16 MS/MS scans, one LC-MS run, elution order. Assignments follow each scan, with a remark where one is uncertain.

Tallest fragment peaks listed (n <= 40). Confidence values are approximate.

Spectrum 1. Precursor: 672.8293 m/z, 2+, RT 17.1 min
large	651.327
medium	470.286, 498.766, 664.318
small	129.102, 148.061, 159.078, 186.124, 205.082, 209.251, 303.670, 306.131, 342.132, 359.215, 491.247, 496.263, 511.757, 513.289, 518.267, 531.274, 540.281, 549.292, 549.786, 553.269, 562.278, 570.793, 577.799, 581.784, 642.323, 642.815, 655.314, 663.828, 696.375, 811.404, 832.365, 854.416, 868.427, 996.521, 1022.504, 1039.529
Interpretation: RGAGKPEDGK(carb)TGE, doubtful; (carb)-RGAGKPEDGKTGE, doubtful; RGAGK(carb)PEDGKTGE, doubtful
The doubt is over which residue is modified.
Neutral mass: 1343.644 Da
Ion assignments for the leading candidate: y1 148.061; y2 205.082; y3 306.131; int(PED) 342.132; b5 470.286; b10-NH3^2 511.757; b11-NH3^2 562.278; b11^2 570.793; p-H2O^2 663.828; p-NH3^2 664.318; b7 696.375; b8 811.404; b9 868.427; b10-NH3 1022.504; b10 1039.529

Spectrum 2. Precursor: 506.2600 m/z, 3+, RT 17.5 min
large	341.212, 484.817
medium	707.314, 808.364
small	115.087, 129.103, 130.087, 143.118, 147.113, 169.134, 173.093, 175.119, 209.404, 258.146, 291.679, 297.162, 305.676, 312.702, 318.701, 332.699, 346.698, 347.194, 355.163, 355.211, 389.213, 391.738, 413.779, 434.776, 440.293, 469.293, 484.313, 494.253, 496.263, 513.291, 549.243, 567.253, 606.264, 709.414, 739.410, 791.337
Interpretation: (cam)-GKRNPVTTGC(cam)NQK, tentative; GK(cam)RNPVTTGC(cam)NQK, doubtful
The doubt is over which residue is modified.
Neutral mass: 1515.758 Da
Ion assignments for the leading candidate: y1-H2O 129.103; y1-NH3 130.087; y1 147.113; y2-NH3 258.146; b5-NH3^2 297.162; b5^2 305.676; b6-NH3^2 346.698; b6^2 355.211; y3 389.213; b4-NH3 496.263; b4 513.291; y4 549.243; y5 606.264; y6 707.314; b6 709.414; y7-NH3 791.337; y7 808.364

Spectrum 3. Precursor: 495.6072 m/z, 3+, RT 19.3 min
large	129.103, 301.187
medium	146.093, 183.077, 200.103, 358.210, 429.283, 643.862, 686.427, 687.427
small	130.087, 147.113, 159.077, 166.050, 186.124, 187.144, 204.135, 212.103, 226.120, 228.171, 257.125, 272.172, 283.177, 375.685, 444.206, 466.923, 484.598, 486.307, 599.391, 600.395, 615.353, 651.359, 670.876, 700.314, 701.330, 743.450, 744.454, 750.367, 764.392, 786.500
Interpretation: AQADKE(cam)VSAVKPGK, doubtful; AQAD(cam)KEVSAVKPGK, doubtful; AQADK(cam)EVSAVKPGK, doubtful
The doubt is over which residue is modified.
Neutral mass: 1483.800 Da
Ion assignments for the leading candidate: y1-H2O 129.103; y1-NH3 130.087; y1 147.113; b2-NH3 183.077; y2-H2O 186.124; b2 200.103; y2 204.135; y3-H2O 283.177; y3 301.187; y4 429.283; y6 599.391; y7 686.427

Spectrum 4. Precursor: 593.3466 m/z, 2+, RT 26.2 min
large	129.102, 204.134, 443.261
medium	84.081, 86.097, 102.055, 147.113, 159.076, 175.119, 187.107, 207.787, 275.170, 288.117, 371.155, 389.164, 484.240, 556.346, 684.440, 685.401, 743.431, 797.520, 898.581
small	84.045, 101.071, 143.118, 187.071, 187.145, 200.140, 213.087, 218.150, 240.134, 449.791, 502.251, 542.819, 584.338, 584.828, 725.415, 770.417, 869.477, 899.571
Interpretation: not identified
Neutral mass: 1184.679 Da

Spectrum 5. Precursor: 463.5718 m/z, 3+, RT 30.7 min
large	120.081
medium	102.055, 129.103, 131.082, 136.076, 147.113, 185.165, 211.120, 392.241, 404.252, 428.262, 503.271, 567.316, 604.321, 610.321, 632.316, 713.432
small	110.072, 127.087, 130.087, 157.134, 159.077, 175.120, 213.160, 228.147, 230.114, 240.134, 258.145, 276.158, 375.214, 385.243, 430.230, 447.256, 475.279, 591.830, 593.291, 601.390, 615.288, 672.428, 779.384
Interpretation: ARFQEFYK(carb)EK, fairly confident
Theoretical neutral mass: 1387.6884 Da; Neutral mass: 1387.694 Da
Ion assignments: E immonium 102.055; F immonium 120.081; y1-H2O 129.103; y1-NH3 130.087; Y immonium 136.076; y1 147.113; b2-NH3 211.120; b2 228.147; y2-H2O 258.145; y2 276.158; b3 375.214; y3-NH3 430.230; y3 447.256; a4 475.279; b4 503.271; y4-NH3 593.291; a5 604.321; y4 610.321; b5-NH3 615.288; b5 632.316; b6 779.384

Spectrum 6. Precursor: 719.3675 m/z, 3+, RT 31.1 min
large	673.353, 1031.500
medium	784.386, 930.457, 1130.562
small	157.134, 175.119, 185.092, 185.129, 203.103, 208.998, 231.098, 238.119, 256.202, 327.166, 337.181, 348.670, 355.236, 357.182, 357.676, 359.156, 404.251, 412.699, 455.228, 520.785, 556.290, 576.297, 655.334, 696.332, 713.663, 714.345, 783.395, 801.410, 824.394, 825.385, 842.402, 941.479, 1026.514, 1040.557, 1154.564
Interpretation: LAPSAAQTGTQVTEQPD(cam)GSLK, tentative
Neutral mass: 2155.081 Da
Ion assignments: a2 157.134; int(PS) 185.092; b2 185.129; int(TE-CO) 203.103; int(TE) 231.098; int(APSA) 327.166; y6^2 337.181; int(TEQ) 359.156; y4 404.251; int(PSAAQ) 455.228; y5 576.297; y6-H2O 655.334; y6 673.353; y7-H2O 783.395; y7-NH3 784.386; y7 801.410; y8 930.457; b11 1026.514; y9 1031.500; y10 1130.562

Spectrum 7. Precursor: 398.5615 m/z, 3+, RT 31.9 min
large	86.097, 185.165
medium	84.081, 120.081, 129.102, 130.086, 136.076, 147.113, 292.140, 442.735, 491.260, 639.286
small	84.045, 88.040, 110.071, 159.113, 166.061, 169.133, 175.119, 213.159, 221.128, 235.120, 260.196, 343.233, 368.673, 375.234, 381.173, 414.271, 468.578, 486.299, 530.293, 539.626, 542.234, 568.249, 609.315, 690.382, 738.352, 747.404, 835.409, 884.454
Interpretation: LVPH(cam)FEAPVK, tentative; LVPHFE(cam)APVK, doubtful
The doubt is over which residue is modified.
Neutral mass: 1192.663 Da
Ion assignments for the leading candidate: E-H2O immonium 84.045; K-NH3 immonium 84.081; L/I immonium 86.097; H immonium 110.071; F immonium 120.081; y1-H2O 129.102; y1-NH3 130.086; y1 147.113; a2 185.165; b2 213.159; int(PH(cam)) 292.140; y3 343.233; y4 414.271; y7^2 442.735; y8^2 491.260; int(H(cam)FEA) 542.234; int(PH(cam)FE) 568.249; int(PH(cam)FEA) 639.286; y6 690.382; y7 884.454

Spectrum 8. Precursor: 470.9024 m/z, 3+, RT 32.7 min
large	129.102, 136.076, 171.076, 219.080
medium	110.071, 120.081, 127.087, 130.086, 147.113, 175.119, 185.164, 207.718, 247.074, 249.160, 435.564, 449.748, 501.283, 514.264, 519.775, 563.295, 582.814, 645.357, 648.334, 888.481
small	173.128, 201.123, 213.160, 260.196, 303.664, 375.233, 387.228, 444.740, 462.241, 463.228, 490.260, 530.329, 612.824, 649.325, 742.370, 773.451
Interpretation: no reliable match
Neutral mass: 1409.685 Da

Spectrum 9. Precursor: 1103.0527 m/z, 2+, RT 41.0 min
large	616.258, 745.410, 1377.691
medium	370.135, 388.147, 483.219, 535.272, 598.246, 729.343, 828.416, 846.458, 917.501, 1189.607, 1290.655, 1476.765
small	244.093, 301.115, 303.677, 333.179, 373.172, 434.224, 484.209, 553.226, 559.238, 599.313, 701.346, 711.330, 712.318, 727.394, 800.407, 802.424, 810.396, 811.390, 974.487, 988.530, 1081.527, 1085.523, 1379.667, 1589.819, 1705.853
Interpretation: AD(cam)GSLDIVSTSNAATPLTTADK, tentative; (cam)-ADGSLDIVSTSNAATPLTTADK, doubtful
The doubt is over which residue is modified.
Neutral mass: 2204.091 Da
Ion assignments for the leading candidate: b2 244.093; b3 301.115; y3 333.179; b4-H2O 370.135; int(GSLD) 373.172; b4 388.147; y4 434.224; b5-H2O 483.219; y5 535.272; b6-H2O 598.246; b6 616.258; a7 701.346; b7-H2O 711.330; y7-H2O 727.394; b7 729.343; y7 745.410; b8-H2O 810.396; b8 828.416; y8 846.458; y9 917.501; y10 988.530; b11-H2O 1085.523; y12 1189.607; y13 1290.655; y14 1377.691; y15 1476.765

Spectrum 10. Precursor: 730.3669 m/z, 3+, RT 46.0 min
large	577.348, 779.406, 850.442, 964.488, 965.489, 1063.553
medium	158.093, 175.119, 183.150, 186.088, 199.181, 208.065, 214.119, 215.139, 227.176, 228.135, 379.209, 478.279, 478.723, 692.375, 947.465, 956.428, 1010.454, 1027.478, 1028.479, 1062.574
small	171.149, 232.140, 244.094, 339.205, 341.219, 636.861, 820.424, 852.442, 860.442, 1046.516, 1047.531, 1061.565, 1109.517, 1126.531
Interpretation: LLNEN(deam)GQEGAVVNASDVVFGR, fairly confident; LLNENGQ(deam)EGAVVNASDVVFGR, doubtful
The doubt is over which residue is modified.
Theoretical neutral mass: 2188.0760 Da; Neutral mass: 2188.079 Da
Ion assignments for the leading candidate: y1-NH3 158.093; y1 175.119; int(GQ) 186.088; a2 199.181; int(VN) 214.119; b2 227.176; int(LN) 228.135; y2 232.140; int(NE) 244.094; b3 341.219; y3 379.209; y4 478.279; y5 577.348; y6 692.375; y7 779.406; y8 850.442; y9-NH3 947.465; b9 956.428; y9 964.488; y9 iso1 965.489; b10-NH3 1010.454; b10 1027.478; b10 iso1 1028.479; y10-NH3 1046.516; y10 1063.553; b11-NH3 1109.517; b11 1126.531

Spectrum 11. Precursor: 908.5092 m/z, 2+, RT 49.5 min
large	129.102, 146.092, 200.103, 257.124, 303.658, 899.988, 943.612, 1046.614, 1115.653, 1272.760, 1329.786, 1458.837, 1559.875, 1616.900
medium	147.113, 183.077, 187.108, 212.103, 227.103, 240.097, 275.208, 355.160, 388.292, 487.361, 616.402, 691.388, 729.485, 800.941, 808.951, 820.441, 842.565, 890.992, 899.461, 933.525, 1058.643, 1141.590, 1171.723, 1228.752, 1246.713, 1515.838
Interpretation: AQTGETLD(cam)TLLEVIKK, doubtful; AQTGE(cam)TLDTLLEVIKK, doubtful
The doubt is over which residue is modified.
Neutral mass: 1815.004 Da
Ion assignments for the leading candidate: y1-H2O 129.102; y1 147.113; b2-NH3 183.077; b2 200.103; y2 275.208; y3 388.292; y4 487.361; y5 616.402; y6 729.485; y14^2 808.951; y7 842.565; p-NH3^2 899.988; y8 943.612; y9 1115.653; y10 1228.752; y11 1329.786; y12 1458.837; y13 1515.838; y14 1616.900

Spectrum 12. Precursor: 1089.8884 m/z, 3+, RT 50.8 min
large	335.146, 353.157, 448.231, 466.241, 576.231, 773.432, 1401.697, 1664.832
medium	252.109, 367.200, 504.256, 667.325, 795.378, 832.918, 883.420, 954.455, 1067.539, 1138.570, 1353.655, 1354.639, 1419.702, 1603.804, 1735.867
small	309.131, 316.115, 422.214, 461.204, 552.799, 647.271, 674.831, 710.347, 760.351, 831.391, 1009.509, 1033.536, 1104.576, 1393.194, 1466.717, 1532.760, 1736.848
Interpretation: (carb)-AHTLPPLPYAEDALAPTISQETIQYHYGK, fairly confident
Theoretical neutral mass: 3266.6248 Da; Neutral mass: 3266.643 Da
Ion assignments: b2 252.109; int(AED) 316.115; b3-H2O 335.146; b3 353.157; y3 367.200; b4-H2O 448.231; int(PYAE) 461.204; b4 466.241; y4 504.256; b10^2 552.799; int(PYAED) 576.231; int(PYAEDA) 647.271; y5 667.325; b12^2 674.831; b13^2 710.347; b7 773.432; y6 795.378; y14^2 832.918; y8 1009.509; b9 1033.536; b10 1104.576; y9 1138.570; y11 1353.655; y25-NH3^2 1393.194; y25^2 1401.697; b13 1419.702; y12 1466.717; b14 1532.760; b15 1603.804; y14 1664.832; y15 1735.867

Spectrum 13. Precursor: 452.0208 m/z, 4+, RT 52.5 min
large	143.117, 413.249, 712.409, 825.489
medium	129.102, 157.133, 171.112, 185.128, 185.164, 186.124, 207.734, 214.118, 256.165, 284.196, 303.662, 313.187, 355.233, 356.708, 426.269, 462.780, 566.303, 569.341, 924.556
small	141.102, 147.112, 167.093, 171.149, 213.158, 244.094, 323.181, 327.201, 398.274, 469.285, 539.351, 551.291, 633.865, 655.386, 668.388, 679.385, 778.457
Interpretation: AVLAALENVVLGSVH(cam)KK, leaning; AVLAALENVVLGSVHK(cam)K, doubtful
The doubt is over which residue is modified.
Neutral mass: 1804.054 Da
Ion assignments for the leading candidate: y1-H2O 129.102; a2 143.117; y1 147.112; int(LA-CO) 157.133; b2 171.112; int(LA) 185.128; int(VL-CO) 185.164; int(NV-CO) 186.124; int(VL) 213.158; int(NV) 214.118; int(LAA) 256.165; b3 284.196; int(NVV) 313.187; int(H(cam)K) 323.181; b4 355.233; y6^2 356.708; a5 398.274; y7^2 413.249; b5 426.269; y8^2 462.780; y3 469.285; b6 539.351; y10^2 569.341; y11^2 633.865; y5 655.386; b7 668.388; y6 712.409; y7 825.489; y8 924.556

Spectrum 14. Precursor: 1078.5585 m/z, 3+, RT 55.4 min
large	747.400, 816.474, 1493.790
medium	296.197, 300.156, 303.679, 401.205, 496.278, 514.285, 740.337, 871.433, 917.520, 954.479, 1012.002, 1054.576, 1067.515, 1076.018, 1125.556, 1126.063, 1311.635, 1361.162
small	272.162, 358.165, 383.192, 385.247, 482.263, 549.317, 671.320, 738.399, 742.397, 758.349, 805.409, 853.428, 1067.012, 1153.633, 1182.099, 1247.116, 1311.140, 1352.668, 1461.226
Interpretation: ITVAEVEEIVENGT(fo)LDPDQVHTPGIFVQR, fairly confident
Theoretical neutral mass: 3232.6252 Da; Neutral mass: 3232.654 Da
Ion assignments: int(TVA) 272.162; b3-H2O 296.197; int(VAE) 300.156; b4 385.247; int(TVAE) 401.205; b5-H2O 496.278; b5 514.285; y4 549.317; y13-H2O^2 738.399; b7 742.397; y13^2 747.400; y7 816.474; b8-H2O 853.428; b8 871.433; y8 917.520; y17^2 954.479; y9 1054.576; y19-H2O^2 1067.012; y19-NH3^2 1067.515; y19^2 1076.018; y20^2 1125.556; y20^2 iso1 1126.063; y10 1153.633; y21^2 1182.099; y23^2 1311.140; y23^2 iso1 1311.635; y13 1493.790

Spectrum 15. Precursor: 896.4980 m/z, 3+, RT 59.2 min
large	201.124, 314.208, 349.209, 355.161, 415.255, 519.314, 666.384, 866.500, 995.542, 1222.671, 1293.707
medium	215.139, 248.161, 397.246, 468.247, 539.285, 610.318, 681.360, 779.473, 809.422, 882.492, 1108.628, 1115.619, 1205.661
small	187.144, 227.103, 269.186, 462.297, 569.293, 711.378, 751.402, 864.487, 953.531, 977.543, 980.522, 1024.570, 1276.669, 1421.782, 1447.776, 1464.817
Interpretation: SLLTPEQIAAAQK(carb)ANLESLFGLTTK, fairly confident
Theoretical neutral mass: 2686.4541 Da; Neutral mass: 2686.472 Da
Ion assignments: int(LT-CO) 187.144; b2 201.124; int(LT) 215.139; int(PE) 227.103; y2 248.161; b3 314.208; y3 349.209; int(PEQ) 355.161; b4-H2O 397.246; b4 415.255; y4 462.297; int(PEQI) 468.247; y5 519.314; int(PEQIA) 539.285; int(PEQIAA) 610.318; y6 666.384; b7-H2O 751.402; y7 779.473; b8-H2O 864.487; y8 866.500; b8 882.492; b9 953.531; y9 995.542; b10 1024.570; y10 1108.628; b12-H2O 1205.661; y11 1222.671; y12 1293.707; y13 1464.817

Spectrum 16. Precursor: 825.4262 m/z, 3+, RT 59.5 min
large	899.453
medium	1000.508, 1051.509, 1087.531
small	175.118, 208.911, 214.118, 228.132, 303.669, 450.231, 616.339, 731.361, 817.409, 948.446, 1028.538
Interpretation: unidentified
Neutral mass: 2473.257 Da

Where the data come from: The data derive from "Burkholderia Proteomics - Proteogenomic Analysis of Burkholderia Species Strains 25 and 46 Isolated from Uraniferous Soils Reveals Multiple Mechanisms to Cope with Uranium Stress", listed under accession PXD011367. The sample originates from Burkholderia sp. H5.7(2011). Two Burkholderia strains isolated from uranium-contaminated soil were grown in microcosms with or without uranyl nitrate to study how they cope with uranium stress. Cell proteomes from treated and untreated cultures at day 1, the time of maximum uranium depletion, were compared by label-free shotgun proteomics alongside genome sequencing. Experimental condition: strain: SRS-46; genome: SAMN08567954; material: cells; treatment: uranyl nitrate; dose: 1000 µM uranium; time: 1 day; medium: 4 M medium with 0.04% yeast extract. The digesting enzyme was trypsin. Measurements were performed with Q Exactive as the instrument.